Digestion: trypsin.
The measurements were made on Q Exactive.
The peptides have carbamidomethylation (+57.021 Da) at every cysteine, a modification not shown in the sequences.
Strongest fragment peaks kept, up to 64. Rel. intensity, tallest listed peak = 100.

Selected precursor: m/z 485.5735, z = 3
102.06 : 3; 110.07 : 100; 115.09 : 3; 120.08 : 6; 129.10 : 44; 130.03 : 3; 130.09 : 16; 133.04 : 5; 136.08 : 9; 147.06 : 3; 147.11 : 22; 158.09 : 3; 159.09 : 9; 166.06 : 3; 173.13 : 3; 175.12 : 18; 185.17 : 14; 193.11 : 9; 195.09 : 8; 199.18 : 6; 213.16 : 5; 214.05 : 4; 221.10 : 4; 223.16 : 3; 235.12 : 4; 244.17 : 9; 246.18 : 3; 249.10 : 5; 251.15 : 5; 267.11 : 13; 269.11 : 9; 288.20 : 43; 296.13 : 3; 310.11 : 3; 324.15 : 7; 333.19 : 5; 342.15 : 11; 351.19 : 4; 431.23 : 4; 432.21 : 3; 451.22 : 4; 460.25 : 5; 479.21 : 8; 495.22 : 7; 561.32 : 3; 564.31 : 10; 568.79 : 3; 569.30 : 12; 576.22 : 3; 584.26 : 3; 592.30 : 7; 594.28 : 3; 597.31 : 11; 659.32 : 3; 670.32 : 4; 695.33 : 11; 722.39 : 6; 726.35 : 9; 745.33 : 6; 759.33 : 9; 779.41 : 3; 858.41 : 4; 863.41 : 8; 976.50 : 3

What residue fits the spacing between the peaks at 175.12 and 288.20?
Peak-to-peak difference 113.08; matches leucine or isoleucine (L/I), residue mass 113.08.

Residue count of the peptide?
Length: 12 residues.

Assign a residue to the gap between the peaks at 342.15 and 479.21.
Difference 137.06, in line with histidine (H) (residue mass 137.06).

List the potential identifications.
#1 HGFHIHEHGDLR | 99%

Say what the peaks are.
110.07 -> imm. H, 288.20 -> y2+, 175.12 -> y1+, 342.15 -> b3+, 597.31 -> y5+, 564.31 -> a5+, 726.35 -> y6+, 195.09 -> b2+, 863.41 -> y7+, 479.21 -> b4+, 324.15 -> b3-H2O+, 592.30 -> b5+, 120.08 -> imm. F, 460.25 -> y4+, 251.15 -> int. HI, 858.41 -> b7+, 451.22 -> a4+, 158.09 -> y1-NH3+, 432.21 -> y7++, 223.16 -> int. HI-CO, 976.50 -> y8+, 102.06 -> imm. E, 310.11 -> int. HGD, 659.32 -> y11++, 584.26 -> b10++

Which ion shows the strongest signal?
The peak at m/z 110.07 belongs to imm. H, i.e. the immonium ion of histidine.

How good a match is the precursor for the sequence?
Calc. m/z 485.5727, error +1.6 ppm.